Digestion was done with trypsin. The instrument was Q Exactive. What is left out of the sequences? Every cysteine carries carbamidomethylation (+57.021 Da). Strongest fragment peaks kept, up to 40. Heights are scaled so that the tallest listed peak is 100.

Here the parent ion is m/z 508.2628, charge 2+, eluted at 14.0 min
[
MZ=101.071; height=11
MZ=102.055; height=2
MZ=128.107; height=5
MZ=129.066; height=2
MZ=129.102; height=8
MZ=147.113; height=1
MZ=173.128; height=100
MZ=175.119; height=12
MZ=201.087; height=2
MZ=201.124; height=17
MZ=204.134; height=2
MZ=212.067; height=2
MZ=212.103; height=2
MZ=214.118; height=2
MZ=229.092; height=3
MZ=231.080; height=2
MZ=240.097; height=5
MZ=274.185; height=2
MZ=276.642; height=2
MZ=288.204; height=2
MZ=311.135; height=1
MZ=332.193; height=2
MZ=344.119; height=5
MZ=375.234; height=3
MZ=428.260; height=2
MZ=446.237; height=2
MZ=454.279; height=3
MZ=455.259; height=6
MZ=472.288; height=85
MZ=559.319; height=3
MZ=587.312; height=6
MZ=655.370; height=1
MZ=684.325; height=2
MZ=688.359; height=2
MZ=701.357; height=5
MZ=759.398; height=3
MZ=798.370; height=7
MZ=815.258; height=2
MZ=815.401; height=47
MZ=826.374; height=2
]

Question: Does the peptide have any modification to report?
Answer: No, there is none to report.

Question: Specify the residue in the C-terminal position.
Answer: Arginine, written R.

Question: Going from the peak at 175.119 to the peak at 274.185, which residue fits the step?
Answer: Taking the difference yields 99.066, in agreement with valine (V), residue mass 99.068.

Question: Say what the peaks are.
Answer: y1 +R (175.12), y2 +V (274.19), y3 +T (375.23), y4 +P (472.29), y5 +D (587.31), y6 +N (701.36), y7 +N (815.40), b2 +TV (201.12), y4-H2O (454.28), y4-NH3 (455.26), y6-NH3 (684.33), y7-NH3 (798.37), a2 (173.13), internal-VN (214.12), internal-NN (229.09), internal-NND (344.12)

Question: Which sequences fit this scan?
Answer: TVNNDPTVR
ID confidence: confident, 99%